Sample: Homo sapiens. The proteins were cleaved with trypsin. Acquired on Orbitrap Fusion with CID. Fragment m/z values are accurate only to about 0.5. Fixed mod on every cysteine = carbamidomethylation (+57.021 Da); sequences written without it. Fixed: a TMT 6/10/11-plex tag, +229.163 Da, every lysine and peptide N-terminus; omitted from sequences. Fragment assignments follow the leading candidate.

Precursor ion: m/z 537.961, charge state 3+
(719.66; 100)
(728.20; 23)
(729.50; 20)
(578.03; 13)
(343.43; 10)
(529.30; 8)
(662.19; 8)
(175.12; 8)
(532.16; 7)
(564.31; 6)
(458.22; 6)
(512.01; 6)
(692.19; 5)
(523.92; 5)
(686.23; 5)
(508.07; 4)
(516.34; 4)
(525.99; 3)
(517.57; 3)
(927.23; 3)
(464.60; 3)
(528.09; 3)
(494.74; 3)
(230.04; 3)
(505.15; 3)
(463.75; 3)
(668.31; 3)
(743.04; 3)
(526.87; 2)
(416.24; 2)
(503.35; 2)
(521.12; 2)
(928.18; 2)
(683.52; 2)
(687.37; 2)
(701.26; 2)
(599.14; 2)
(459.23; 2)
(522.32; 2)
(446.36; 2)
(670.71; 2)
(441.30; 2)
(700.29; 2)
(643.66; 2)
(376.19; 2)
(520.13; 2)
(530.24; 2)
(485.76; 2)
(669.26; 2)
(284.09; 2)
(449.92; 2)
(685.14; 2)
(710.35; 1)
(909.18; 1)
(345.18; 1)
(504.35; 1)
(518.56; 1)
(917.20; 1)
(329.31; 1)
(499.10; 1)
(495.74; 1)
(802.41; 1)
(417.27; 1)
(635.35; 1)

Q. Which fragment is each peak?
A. {"y1": 175.12, "y4": 458.22, "y6": 686.23, "b1": 416.24, "b2": 529.30, "b6++": 463.75, "b8++": 578.03, "b11++": 719.66, "b3++ or y6++": 343.43, "y4 isotope": 459.23, "b2 isotope": 530.24, "y6 isotope": 687.37}

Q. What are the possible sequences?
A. WLRPSGPMPADR (confidence 99%)

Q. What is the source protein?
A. Neural cell adhesion molecule L1 (L1CAM, P32004), residues 276 to 287.

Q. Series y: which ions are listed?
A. y1, y4 and y6.

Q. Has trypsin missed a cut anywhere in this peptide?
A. Missed cleavages: none.